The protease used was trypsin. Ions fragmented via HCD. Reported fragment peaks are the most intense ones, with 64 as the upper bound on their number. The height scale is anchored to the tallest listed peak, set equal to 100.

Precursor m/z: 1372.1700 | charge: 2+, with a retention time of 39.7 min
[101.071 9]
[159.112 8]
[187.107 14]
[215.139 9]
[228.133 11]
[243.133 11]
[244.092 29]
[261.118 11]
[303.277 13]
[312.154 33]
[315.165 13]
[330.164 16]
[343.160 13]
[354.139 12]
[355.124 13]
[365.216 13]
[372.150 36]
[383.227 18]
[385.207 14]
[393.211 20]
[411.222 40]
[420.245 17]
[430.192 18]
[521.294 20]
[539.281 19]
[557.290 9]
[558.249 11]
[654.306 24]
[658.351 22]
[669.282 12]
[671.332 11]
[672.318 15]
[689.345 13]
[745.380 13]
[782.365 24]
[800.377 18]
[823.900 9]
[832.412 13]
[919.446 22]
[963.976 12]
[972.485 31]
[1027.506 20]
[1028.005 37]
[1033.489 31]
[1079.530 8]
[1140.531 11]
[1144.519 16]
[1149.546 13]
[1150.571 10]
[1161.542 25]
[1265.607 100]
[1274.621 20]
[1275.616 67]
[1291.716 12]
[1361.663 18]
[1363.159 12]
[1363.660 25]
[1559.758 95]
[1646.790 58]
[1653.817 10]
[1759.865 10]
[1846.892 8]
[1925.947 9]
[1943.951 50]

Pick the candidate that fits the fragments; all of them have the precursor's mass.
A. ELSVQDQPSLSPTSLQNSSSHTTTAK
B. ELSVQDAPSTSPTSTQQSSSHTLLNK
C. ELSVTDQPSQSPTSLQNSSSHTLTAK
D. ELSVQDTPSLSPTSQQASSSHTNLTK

A, sequence ELSVQDQPSLSPTSLQNSSSHTTTAK. How many b and y ions match? 22 for A, 4 for B, 2 for C and 6 for D.

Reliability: 99%
Fragment ions: 1559.758 (y(15)), 1646.790 (y(16)), 1943.951 (y(19)), 411.222 (b(4)-18), 1028.005 (y(20)-17^2+), 372.150 (internal-QDQ), 312.154 (b(3)-18), 1033.489 (y(10)), 972.485 (y(19)^2+), 244.092 (internal-QD), 1363.660 (precursor-17^2+), 1161.542 (y(11)), 782.365 (b(7)-18), 654.306 (b(6)-18), 919.446 (y(9)), 658.351 (y(6)), 521.294 (y(5)), 1274.621 (y(12)), 1027.506 (y(20)-18^2+), 539.281 (b(5)-18), 800.377 (b(7)), 430.192 (internal-SVQD), 1361.663 (y(13)), 420.245 (y(4)), 330.164 (b(3)), 1144.519 (y(11)-17), 672.318 (b(6)), 385.207 (internal-PSLS), 187.107 (internal-SV), 315.165 (internal-SVQ), 832.412 (y(8)), 1149.546 (y(22)-17^2+), 343.160 (internal-VQD), 745.380 (y(7)), 1363.159 (precursor-18^2+), 963.976 (y(19)-17^2+), 243.133 (b(2)), 228.133 (internal-VQ), 1759.865 (y(17)), 101.071 (imm(Q)), 823.900 (y(16)^2+), 1925.947 (y(19)-18), 215.139 (a(2)), 557.290 (b(5)), 1846.892 (y(18)), 1079.530 (b(10)-18), 159.112 (internal-SV-28)